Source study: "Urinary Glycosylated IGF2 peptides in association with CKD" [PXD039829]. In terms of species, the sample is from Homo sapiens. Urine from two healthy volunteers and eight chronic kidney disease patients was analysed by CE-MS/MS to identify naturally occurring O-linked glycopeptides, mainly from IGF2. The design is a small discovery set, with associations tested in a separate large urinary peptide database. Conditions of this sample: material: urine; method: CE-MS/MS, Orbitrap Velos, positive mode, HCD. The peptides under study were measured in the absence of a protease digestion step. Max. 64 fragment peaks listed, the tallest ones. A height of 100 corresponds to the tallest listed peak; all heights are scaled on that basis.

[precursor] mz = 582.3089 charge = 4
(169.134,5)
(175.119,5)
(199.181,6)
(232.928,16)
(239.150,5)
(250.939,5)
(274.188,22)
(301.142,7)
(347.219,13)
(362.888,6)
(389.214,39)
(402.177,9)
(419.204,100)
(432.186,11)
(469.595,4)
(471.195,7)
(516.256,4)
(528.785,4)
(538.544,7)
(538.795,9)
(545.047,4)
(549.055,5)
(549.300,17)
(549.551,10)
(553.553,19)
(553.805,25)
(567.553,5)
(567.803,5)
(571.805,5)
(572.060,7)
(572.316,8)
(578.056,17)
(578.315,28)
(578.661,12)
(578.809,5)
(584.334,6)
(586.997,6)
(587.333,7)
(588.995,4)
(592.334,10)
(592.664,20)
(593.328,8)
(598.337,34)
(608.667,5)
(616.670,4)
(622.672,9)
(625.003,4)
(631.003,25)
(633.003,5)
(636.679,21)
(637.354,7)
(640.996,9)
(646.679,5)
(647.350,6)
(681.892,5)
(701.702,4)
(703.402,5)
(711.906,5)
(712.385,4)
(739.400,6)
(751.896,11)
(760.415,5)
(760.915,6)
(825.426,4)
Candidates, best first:
1) RFDPVRGEVPPRYPRDVRD [fairly confident]
Mods: none | Formula: C102H160N34O29 | Mass error: -1.1 ppm | Bond coverage: 5 of 18 | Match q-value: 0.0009 | From protein: Hemopexin (HPX, P02790) | Location: 208-226 | Precursor neutral mass: 2325.206 Da | Residues the ladder does not order: R1-D3, V5-V9, P10-R12, Y13-D16, V17-D19
Assignments: {"y3": 389.214, "y16+++": 636.679, "b3": 419.204, "b4": 516.256, "b9++": 528.785, "b12+++": 469.595, "b16+++": 646.679, "b3-NH3": 402.177, "b14-NH3++": 825.426, "precursor-NH3++++": 578.056}